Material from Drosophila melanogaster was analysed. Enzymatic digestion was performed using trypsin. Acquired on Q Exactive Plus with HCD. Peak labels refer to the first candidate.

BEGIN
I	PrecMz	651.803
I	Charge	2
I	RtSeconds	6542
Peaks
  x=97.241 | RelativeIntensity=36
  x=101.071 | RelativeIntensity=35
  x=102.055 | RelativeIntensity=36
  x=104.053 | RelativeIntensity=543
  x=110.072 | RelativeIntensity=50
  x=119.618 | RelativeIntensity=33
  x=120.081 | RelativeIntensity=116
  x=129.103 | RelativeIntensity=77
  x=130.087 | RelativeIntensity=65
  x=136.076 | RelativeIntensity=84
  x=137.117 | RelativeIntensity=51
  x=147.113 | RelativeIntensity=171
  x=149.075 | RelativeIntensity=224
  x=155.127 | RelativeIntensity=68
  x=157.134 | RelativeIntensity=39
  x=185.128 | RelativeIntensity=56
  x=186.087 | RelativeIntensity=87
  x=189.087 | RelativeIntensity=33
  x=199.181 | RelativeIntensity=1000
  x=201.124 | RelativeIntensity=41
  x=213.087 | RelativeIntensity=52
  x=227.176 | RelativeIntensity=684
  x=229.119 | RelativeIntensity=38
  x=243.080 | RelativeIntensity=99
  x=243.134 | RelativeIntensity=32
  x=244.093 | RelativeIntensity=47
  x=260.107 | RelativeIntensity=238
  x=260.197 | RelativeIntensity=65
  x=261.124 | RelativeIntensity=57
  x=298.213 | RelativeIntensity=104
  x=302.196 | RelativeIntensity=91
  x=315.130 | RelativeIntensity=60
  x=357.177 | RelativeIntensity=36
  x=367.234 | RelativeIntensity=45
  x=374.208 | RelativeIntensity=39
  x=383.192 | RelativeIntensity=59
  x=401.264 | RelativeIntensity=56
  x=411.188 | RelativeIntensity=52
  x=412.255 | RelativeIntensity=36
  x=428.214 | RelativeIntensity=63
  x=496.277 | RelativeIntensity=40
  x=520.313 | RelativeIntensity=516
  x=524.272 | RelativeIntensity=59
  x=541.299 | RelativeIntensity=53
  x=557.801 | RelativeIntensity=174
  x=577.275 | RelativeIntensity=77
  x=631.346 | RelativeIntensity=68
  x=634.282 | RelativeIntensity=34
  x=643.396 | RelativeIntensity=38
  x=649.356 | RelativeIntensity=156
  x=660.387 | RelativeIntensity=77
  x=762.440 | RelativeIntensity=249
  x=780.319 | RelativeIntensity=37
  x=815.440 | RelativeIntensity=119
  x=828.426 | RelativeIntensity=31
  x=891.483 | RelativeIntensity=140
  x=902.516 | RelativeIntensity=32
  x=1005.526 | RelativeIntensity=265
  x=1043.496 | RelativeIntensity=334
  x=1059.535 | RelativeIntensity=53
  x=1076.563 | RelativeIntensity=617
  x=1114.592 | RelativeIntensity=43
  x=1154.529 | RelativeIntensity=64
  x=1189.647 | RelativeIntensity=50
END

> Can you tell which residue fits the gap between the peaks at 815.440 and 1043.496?
The separation is 228.056, consistent with cysteine (C) with N-ethylmaleimide at residue mass 228.057.

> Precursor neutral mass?
Mass (neutral) 1301.591 Da, computed as (m/z − 1.00728) × 2.

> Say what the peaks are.
- imm Q, 101.071
- imm E, 102.055
- imm M, 104.053
- imm F, 120.081
- y1-H2O, 137.117
- y1, 155.127
- b2-NH3, 243.080
- b2, 260.107
- y2, 302.196
- y3, 401.264
- y9-H2O++, 577.275
- y5, 643.396
- y7, 815.440
- y8, 1043.496
- y9-NH3, 1154.529

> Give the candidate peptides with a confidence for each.
MQC(nem)GDLEVFK(+8)
Conf.: confident, 99%